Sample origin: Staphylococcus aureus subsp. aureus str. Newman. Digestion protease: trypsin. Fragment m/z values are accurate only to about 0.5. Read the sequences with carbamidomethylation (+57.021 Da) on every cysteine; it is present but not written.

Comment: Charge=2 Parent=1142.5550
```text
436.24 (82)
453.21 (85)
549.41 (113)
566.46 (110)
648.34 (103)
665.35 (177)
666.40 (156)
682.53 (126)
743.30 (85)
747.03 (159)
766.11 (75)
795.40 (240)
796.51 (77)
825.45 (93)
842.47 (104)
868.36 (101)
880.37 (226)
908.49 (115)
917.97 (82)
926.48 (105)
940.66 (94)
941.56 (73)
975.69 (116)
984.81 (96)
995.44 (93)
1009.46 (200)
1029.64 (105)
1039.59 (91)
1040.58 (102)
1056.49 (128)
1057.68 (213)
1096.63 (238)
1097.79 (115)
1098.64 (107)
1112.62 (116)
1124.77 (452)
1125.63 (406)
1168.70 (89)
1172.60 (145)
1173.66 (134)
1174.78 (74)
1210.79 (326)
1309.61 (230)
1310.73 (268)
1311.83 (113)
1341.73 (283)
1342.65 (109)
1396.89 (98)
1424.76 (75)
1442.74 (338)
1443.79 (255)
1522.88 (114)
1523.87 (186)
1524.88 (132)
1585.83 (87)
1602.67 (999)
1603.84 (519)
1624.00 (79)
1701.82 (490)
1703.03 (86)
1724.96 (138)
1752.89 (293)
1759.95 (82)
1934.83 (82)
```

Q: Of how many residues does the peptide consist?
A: Length: 21 residues.

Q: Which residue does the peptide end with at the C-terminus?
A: It is lysine (K).

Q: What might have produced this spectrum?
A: LGANNLVCTMNSTIEEGEVPK[Label:13C(6)15N(2)] - firm, 99%

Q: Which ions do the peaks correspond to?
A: 1602.67 -> y14; 1603.84 -> y14+i; 1701.82 -> y15; 1442.74 -> y13; 1210.79 -> y11; 1341.73 -> y12; 1443.79 -> y13+i; 795.40 -> y7; 1096.63 -> y10; 1057.68 -> y19^2; 1009.46 -> y9; 665.35 -> b7-NH3; 666.40 -> y6; 1056.49 -> b10-H2O; 682.53 -> b7; 908.49 -> y8; 1097.79 -> y10+i; 566.46 -> b6-NH3; 1342.65 -> y12+i; 926.48 -> b9-NH3; 842.47 -> b8; 648.34 -> y6-H2O; 825.45 -> b8-NH3; 1585.83 -> y14-NH3; 453.21 -> b5-NH3; 796.51 -> y7+i; 1424.76 -> y13-H2O

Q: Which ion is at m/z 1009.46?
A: At m/z 1009.46 the ion is y9, which denotes the last 9 residues (TIEEGEVPK), charge 1+.